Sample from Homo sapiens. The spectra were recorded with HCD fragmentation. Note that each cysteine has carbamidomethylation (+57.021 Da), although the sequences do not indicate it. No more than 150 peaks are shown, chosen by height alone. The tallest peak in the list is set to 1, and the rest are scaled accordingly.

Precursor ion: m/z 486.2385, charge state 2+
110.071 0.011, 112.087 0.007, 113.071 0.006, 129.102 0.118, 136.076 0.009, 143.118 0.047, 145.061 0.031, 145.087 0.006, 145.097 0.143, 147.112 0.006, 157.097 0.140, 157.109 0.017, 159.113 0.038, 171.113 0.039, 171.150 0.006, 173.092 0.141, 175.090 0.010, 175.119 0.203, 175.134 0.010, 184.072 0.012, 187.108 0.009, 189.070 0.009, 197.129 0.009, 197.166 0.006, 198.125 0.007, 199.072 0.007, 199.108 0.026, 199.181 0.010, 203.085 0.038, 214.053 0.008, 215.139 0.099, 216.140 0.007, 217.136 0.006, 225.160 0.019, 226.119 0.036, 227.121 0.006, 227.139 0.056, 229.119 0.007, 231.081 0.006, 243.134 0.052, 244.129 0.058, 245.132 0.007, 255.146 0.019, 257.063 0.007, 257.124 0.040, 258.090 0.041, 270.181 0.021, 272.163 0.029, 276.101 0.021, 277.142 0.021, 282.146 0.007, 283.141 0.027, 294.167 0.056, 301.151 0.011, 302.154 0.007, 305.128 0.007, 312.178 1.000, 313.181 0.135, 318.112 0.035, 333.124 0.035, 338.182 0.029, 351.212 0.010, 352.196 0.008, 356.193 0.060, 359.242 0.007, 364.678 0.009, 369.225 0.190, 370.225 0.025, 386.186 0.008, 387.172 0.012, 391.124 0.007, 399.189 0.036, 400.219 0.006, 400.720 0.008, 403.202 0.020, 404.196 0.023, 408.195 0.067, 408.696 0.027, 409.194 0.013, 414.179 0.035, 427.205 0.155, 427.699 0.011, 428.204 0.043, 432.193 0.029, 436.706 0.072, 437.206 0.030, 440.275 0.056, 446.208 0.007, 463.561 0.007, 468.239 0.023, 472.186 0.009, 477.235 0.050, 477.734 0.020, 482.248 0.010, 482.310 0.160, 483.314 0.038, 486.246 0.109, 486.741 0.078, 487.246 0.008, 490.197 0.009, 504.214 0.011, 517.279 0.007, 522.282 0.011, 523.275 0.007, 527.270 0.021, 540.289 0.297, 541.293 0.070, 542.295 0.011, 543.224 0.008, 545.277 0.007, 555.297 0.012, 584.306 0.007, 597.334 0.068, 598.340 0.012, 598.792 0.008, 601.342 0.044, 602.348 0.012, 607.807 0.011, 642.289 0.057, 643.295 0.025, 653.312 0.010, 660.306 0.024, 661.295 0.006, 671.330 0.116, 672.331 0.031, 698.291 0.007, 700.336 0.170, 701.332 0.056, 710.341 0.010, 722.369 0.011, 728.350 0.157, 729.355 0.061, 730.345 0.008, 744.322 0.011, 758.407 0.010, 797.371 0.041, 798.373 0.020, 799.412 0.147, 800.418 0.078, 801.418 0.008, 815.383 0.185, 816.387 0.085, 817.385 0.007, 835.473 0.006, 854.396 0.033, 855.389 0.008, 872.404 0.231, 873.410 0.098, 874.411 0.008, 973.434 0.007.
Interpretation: VGSGMLDHR
Estimated confidence: 99%
Competing matches: none in contention
Elemental formula: C39H66N14O13S | Calculated mass: 970.4654 Da | Bond coverage: 8 of 8 | From protein: Amyloid-beta A4 precursor protein-binding family A member 2 (APBA2, Q99767) | Protein positions: 9-17
Ions assigned:
110.071,H immonium
112.087,R-NH3 immonium
129.102,a(2)
145.061,GS internal
157.097,b(2)
157.109,y(1)-H2O
175.119,y(1)
189.070,GM internal
217.136,ML-CO internal
226.119,b(3)-H2O
227.121,b(3)-H2O 13C
229.119,LD internal
244.129,b(3)
245.132,ML internal
258.090,SGM-H2O internal
276.101,SGM internal
283.141,b(4)-H2O
294.167,y(2)-H2O
301.151,b(4)
302.154,GML internal
312.178,y(2)
313.181,y(2) 13C
333.124,GSGM internal
364.678,y(6)^2
399.189,b(8)^2
404.196,a(5)
408.195,y(7)^2
408.696,y(7)^2 13C
409.194,y(3)-H2O
414.179,b(5)-H2O
427.205,y(3)
427.699,y(8)-H2O^2
428.204,y(3) 13C
432.193,b(5)
436.706,y(8)^2
437.206,y(8)^2 13C
477.235,precursor-H2O^2
477.734,precursor-H2O^2 13C
517.279,a(6)
522.282,y(4)-H2O
527.270,b(6)-H2O
540.289,y(4)
541.293,y(4) 13C
542.295,y(4) 13C2
545.277,b(6)
642.289,b(7)-H2O
643.295,b(7)-H2O 13C
660.306,b(7)
671.330,y(5)
672.331,y(5) 13C
710.341,y(6)-H2O
728.350,y(6)
729.355,y(6) 13C
815.383,y(7)
816.387,y(7) 13C
817.385,y(7) 13C2
854.396,y(8)-H2O
872.404,y(8)
873.410,y(8) 13C
874.411,y(8) 13C2